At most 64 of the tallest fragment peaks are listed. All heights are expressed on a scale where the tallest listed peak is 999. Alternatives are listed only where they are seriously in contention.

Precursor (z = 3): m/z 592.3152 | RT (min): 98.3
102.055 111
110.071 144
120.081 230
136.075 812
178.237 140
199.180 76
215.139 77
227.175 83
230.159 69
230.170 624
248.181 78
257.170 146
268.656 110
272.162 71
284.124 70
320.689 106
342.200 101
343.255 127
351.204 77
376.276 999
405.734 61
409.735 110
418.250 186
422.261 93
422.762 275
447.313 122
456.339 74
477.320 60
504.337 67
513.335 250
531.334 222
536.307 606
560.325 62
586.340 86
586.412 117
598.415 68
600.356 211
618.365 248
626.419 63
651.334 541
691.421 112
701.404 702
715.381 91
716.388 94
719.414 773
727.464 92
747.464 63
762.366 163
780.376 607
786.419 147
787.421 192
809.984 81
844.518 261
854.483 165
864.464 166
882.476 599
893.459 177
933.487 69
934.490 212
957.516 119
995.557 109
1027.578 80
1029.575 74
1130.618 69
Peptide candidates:
* [TMT6plex]-STLSTYLEDC[Carbamidomethyl]K[TMT6plex] - 0.99
Modifications: a TMT 6/10/11-plex tag on the N-terminus, carbamidomethylation on C10 and a TMT 6/10/11-plex tag on K11
Elemental formula: C71[13C]8H129N15[15N]2O26S
Explained intensity: 64%
Bonds covered: 9 of 10
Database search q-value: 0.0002
From protein: COMM domain-containing protein 3 (NFE2L3, A0ABI7YEE0)
Position in protein: 217-227
Taxon: Felis catus
Fragment ions: E immonium 102.06, Y immonium 136.08, int(TL) 215.14, cleaved tag 230.17, y2++ 268.66, y1+ 376.28, b2+ 418.25, b3+ 531.33, y2+ 536.31, b4-H2O+ 600.36, b4+ 618.37, y3+ 651.33, a5+ 691.42, b5-H2O+ 701.40, b5+ 719.41, y4-H2O+ 762.37, y4+ 780.38, a6+ 854.48, b6-H2O+ 864.46, b6+ 882.48, y5+ 893.46, b7+ 995.56

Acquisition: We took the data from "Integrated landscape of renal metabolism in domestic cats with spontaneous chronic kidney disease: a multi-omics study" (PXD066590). The analysed material came from Felis catus. Recorded for this sample: material: kidney medulla. enzyme=trypsin. Data were collected on Orbitrap Fusion Lumos.